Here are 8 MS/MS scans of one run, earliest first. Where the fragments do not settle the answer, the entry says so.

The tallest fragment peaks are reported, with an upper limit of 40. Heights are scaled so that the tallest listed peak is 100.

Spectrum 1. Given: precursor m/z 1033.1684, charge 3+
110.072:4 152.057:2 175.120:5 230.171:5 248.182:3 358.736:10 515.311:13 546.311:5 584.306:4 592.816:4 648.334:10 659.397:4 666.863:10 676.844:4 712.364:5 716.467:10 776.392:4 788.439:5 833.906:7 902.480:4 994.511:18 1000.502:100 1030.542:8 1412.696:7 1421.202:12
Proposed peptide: (+229.16)-STQIENQHQGAQDTSDLMS(+79.97)PSK(+229.16)R isolated at M+1 (0.95)
Backbone bonds with an ion: 13 of 22
Species: Homo sapiens
Order not shown by the fragments: S1-Q3, T14-S19, P20-K22
Peak labels:
515.311  y7-H3PO4++
666.863  y10-H3PO4++
716.467  y4
358.736  y4++
648.334  b9++
1030.542  b7
1412.696  y10-H2O
833.906  b13++
230.171  cleaved tag
175.120  y1
712.364  b11++
788.439  b5
546.311  b3
676.844  b10++
776.392  b12++
902.480  b6
110.072  imm(H)
584.306  b8++
659.397  b4

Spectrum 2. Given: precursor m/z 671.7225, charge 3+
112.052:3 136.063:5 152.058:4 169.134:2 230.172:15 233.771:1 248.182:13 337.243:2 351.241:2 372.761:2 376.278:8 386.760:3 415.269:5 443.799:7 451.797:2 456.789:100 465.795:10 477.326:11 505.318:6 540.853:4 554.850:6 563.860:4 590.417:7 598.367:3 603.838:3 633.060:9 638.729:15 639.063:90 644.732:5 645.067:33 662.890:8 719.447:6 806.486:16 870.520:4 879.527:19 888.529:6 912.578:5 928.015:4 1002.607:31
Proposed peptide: (+229.16)-NK(+229.16)AGT(+79.97)PVSELTK(+229.16) isolated at M+1 (0.99)
Backbone bonds with an ion: 8 of 11
Species: Homo sapiens
Order not shown by the fragments: N1-K2, P6-V7, E9-L10
Peak labels:
456.789  b5-H3PO4++
639.063  prec-H3PO4+++ M+1
1002.607  y7
806.486  y5
230.172  cleaved tag
638.729  prec-H3PO4+++
477.326  y2
376.278  y1
662.890  b9-H3PO4++
554.850  b7-H3PO4++
505.318  b6-H3PO4++
888.529  y6-NH3
719.447  y4
415.269  b4++
912.578  b5-H3PO4
598.367  b8-H3PO4++
603.838  b7++
386.760  b3++
351.241  b2++

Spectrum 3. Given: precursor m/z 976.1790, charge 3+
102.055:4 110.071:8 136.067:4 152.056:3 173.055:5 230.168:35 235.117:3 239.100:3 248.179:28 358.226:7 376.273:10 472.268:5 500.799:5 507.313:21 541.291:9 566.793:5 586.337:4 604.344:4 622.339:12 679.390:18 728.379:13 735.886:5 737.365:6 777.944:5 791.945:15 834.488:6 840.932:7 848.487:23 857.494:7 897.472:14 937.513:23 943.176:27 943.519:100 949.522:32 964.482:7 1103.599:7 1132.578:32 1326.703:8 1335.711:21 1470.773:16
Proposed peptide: (+229.16)-QNS(+79.97)TSLTGK(+229.16)PGALPANLDDMK(+229.16) isolated at M+1 (0.70); alternatively (+229.16)-QNSTS(+79.97)LTGK(+229.16)PGALPANLDDMK(+229.16) isolated at M+1 (0.15); alternatively (+229.16)-QNST(+79.97)SLTGK(+229.16)PGALPANLDDMK(+229.16) isolated at M+1 (0.05)
Species: Homo sapiens
Peak labels, assuming the first:
230.168  cleaved tag
1132.578  y8
943.176  prec-H3PO4+++
848.487  b13-H3PO4++
507.313  y2
679.390  b9-H3PO4++
1470.773  y12
791.945  b12-H3PO4++
897.472  b13++
728.379  b9++
622.339  y3
376.273  y1
541.291  b3-H3PO4
840.932  b12++
358.226  b1
964.482  y6
1103.599  b18-H3PO4++
737.365  y4
735.886  y12++
566.793  y8++
472.268  b2

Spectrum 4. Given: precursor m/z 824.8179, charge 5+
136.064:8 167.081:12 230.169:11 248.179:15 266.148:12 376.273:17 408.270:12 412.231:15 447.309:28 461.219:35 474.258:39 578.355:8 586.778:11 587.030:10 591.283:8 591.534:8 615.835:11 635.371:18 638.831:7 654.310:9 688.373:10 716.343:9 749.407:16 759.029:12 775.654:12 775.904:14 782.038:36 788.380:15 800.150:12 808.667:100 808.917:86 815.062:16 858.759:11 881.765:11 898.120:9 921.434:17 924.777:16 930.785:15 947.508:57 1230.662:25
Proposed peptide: [+229.1629]-RVS[+79.9663]GPDPK[+229.1629]PGSNC[+58.0055]SPAQSVLSEVPSVPTNGMAK[+229.1629] isolated at M+1 (0.55); alternatively [+229.1629]-RVS[+79.9663]GPDPK[+229.1629]PGSN[+0.9840]C[+58.0055]SPAQSVLSEVPSVPTNGMAK[+229.1629] (0.25); alternatively [+229.1629]-RVS[+79.9663]GPDPK[+229.1629]PGSNC[+58.0055]SPAQ[+0.9840]SVLSEVPSVPTNGMAK[+229.1629] (0.10)
Species: Homo sapiens
Peak labels, assuming the first:
808.917  b11++
947.508  y7
474.258  y7++
461.219  b6++
447.309  y2
1230.662  y10
635.371  y4
376.273  y1
921.434  b6
749.407  y5
412.231  b6-H3PO4++
930.785  b22+++
759.029  b17+++
230.169  cleaved tag
615.835  y10++
858.759  b20+++
688.373  b8++
716.343  b16+++
578.355  y3

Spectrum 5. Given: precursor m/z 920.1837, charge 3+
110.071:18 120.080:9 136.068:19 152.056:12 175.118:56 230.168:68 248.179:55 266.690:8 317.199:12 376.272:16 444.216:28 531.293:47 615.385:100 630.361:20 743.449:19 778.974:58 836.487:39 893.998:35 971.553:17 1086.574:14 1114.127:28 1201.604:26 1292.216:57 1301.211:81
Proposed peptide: (+229.16)-SVDVILDDDLVDK(+229.16)AK(+229.16)PGDR isolated at M+1 (0.99)
Backbone bonds with an ion: 10 of 18
Species: Homo sapiens
Order not shown by the fragments: V2-D3, L6-D7, L10-D12, K13-K15, P16-D18
Peak labels:
615.385  y7++
230.168  cleaved tag
778.974  y10++
1292.216  b18++
175.118  y1
531.293  b3
836.487  y11++
893.998  y12++
1114.127  y16++
444.216  y4
1201.604  b9
630.361  b4
743.449  b5
971.553  b7
1086.574  b8
317.199  b1

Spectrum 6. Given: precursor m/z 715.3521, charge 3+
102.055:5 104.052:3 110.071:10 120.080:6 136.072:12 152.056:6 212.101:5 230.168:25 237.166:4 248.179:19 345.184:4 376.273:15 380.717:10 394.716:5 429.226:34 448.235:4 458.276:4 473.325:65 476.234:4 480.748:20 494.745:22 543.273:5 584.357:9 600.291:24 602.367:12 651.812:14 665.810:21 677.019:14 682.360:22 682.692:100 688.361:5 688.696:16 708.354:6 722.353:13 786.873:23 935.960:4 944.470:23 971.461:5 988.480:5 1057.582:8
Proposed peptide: (+229.16)-MDRGVS(+79.97)MPNMLEPK(+229.16) isolated at M+1 (0.99)
Backbone bonds with an ion: 7 of 13
Species: Homo sapiens
Order not shown by the fragments: M1-D2, R3-G4, S6-M7, P8-L11
Peak labels:
682.692  prec-H3PO4+++ M+1
473.325  y2
429.226  b6-H3PO4++
230.168  cleaved tag
600.291  b9-H3PO4++
786.873  b12-H3PO4++
682.360  prec-H3PO4+++
494.745  b7-H3PO4++
665.810  b10-H3PO4++
376.273  y1
722.353  b11-H3PO4++
602.367  y3
584.357  y3-H2O
1057.582  y7
212.101  PN internal
394.716  b5++
102.055  imm(E)
543.273  b8-H3PO4++
988.480  b7-H3PO4
448.235  a2
237.166  y2++
345.184  b4++
476.234  b2
104.052  imm(M)

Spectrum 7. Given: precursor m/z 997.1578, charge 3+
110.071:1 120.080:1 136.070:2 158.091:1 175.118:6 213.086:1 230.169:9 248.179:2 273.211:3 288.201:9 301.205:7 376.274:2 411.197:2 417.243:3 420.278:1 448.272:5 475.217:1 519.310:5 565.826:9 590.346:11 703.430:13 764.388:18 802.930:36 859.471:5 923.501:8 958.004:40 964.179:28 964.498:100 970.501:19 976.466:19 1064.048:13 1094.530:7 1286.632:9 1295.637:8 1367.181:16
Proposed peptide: (+229.16)-AFAALPSSRPVYDIQS(+79.97)PDFAEELR isolated at M+1 (0.99)
Backbone bonds with an ion: 14 of 23
Species: Homo sapiens
Order not shown by the fragments: P6-R9, P10-D13, P17-D18, F19-E21
Peak labels:
958.004  b16-H3PO4++
802.930  b13++
976.466  y8
764.388  y6
703.430  b5
1064.048  b18-H3PO4++
590.346  b4
565.826  b9++
230.169  cleaved tag
288.201  y2
923.501  b15++
1295.637  y23-H3PO4++
1094.530  y19-H3PO4++
301.205  b1
175.118  y1
859.471  b14++
519.310  b3
448.272  b2
417.243  y3
273.211  a1
420.278  a2
475.217  PVYD internal
120.080  imm(F)
213.086  PD internal
158.091  y1-NH3

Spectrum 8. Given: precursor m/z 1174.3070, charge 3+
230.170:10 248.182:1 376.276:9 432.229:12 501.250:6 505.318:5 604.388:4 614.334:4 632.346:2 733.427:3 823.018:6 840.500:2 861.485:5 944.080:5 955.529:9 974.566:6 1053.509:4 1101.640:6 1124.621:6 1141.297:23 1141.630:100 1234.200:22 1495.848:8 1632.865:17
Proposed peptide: (+229.16)-SDS(+79.97)LILDHQWELEK(+229.16)LSLLQEVEK(+229.16) isolated at M+1 (0.98)
Backbone bonds with an ion: 11 of 22
Species: Homo sapiens
Order not shown by the fragments: S1-D2, S3-D7, H8-Q9, W10-E11, L12-E13, K14-L17
Peak labels:
1234.200  y16++
432.229  b2
230.170  cleaved tag
376.276  y1
955.529  b7-H3PO4
1495.848  y21-H3PO4++
501.250  b3-H3PO4
1101.640  y14++
823.018  y10++
1124.621  b15-H3PO4++
974.566  y6
861.485  y5
944.080  y12++
505.318  y2
604.388  y3
614.334  b4-H3PO4
1053.509  b7
733.427  y4
840.500  b6-H3PO4

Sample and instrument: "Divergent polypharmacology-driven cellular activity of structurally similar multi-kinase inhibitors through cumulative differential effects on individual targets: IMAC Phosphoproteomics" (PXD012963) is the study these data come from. Species sampled: Homo sapiens. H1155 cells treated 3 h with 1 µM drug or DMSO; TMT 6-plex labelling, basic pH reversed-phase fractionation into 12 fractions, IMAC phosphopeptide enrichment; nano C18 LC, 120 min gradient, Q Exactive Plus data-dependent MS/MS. Conditions of this sample: strain: NCI-H1155; material: cells; health: lung cancer cell line; dose: 1 µM; time: 3 h; extract: IMAC phosphopeptide enrichment; tmt channels: DMSO vehicle, foretinib, cabozantinib (duplicates each). Proteins were cut into peptides with trypsin.